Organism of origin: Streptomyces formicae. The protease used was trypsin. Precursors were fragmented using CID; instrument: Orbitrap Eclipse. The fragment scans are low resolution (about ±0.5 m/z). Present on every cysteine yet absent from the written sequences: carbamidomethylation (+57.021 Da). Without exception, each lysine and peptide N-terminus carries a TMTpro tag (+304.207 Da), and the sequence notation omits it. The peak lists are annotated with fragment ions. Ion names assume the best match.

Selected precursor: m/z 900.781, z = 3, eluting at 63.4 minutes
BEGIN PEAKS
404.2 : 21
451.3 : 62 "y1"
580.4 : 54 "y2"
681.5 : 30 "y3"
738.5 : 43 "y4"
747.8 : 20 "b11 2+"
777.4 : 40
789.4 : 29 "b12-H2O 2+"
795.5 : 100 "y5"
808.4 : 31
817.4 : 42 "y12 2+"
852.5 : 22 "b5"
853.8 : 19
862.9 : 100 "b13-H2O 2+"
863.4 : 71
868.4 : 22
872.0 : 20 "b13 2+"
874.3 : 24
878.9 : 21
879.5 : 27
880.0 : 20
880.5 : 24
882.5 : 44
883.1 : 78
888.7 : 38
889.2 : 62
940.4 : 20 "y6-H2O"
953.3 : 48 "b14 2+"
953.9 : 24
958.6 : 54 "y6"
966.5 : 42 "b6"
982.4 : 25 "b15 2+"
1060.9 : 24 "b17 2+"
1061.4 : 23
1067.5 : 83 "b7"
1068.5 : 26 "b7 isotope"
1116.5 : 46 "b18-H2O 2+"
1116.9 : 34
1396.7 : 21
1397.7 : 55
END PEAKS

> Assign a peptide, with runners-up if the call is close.
TEGPYNTPDQSTFYGGTEK - 99%

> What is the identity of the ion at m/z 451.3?
The ion at m/z 451.3 is y1, corresponding to the last residue (K), charge 1+.

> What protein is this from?
2,4-dienoyl-CoA reductase [NADPH] (KY5_1781c, A0A291Q514), residues 327 to 345.